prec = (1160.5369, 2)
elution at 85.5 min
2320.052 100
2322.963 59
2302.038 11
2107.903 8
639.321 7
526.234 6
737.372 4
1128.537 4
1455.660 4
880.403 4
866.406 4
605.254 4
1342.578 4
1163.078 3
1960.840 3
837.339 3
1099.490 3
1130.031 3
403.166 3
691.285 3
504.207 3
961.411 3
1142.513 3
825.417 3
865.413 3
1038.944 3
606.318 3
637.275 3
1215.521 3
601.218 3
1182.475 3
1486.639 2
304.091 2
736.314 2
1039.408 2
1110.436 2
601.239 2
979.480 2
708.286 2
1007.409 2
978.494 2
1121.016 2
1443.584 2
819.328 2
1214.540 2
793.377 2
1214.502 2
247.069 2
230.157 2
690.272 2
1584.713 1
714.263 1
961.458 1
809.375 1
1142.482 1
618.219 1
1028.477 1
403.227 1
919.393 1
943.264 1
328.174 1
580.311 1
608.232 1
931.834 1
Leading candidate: VLFFDNELQDC[Carbamidomethyl]NSVLMM[Oxidation]TK 0.50; or VLFFDNELQDC[Carbamidomethyl]NSVLM[Oxidation]MTK 0.40
Neutral mass: 2319.059 Da
Peak annotations, taking the likeliest candidate: 526.234 -> y4, 639.321 -> y5, 825.417 -> y7, 1099.490 -> y9, 1342.578 -> y11, 1455.660 -> y12, 1584.713 -> y13, 1960.840 -> y16, 2107.903 -> y17, 865.413 -> b7, 978.494 -> b8, 961.458 -> b8-NH3, 1128.537 -> p-CH4SO++, 2320.052 -> p

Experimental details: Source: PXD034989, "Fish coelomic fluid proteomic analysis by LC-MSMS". Proteins were cut into peptides with trypsin. The mass spectrometer was timsTOF Pro.